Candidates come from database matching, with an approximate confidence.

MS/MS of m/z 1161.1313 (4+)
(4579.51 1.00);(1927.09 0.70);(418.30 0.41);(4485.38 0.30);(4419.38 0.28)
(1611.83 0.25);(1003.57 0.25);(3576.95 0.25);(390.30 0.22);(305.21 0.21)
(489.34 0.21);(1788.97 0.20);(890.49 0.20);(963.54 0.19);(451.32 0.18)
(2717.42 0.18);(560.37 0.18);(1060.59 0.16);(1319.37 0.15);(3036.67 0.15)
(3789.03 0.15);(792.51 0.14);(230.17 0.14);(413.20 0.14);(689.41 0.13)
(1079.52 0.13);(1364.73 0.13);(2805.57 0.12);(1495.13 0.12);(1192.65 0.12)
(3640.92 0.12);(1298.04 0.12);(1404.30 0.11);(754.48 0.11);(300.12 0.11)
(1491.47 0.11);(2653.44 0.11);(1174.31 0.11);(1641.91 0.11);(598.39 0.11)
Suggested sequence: (tmtpro)-IAAENSIGM(ox)GPFVETPNALVIRDPITVPERPEDLEVK(tmtpro)
Confidence: 0.90
Calculated monoisotopic mass: 4640.5021 Da
Protein's organism: Mus musculus
Precursor neutral mass: 4640.496 Da
Peak labels: 451.32 is y1, 792.51 is y4, 963.54 is y14²⁺, 418.30 is b1, 489.34 is b2, 560.37 is b3, 689.41 is b4, 890.49 is b6, 1003.57 is b7, 1060.59 is b8, 390.30 is a1, 305.21 is intact tag

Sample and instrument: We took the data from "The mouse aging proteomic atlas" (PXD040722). The biological material was derived from Mus musculus. Experimental condition: strain: C57BL/6J; genotype: wild type; mixed in run: ages 6, 15, 24 and 30 months. Digestion was done with trypsin. Instrument used: Orbitrap Fusion Lumos.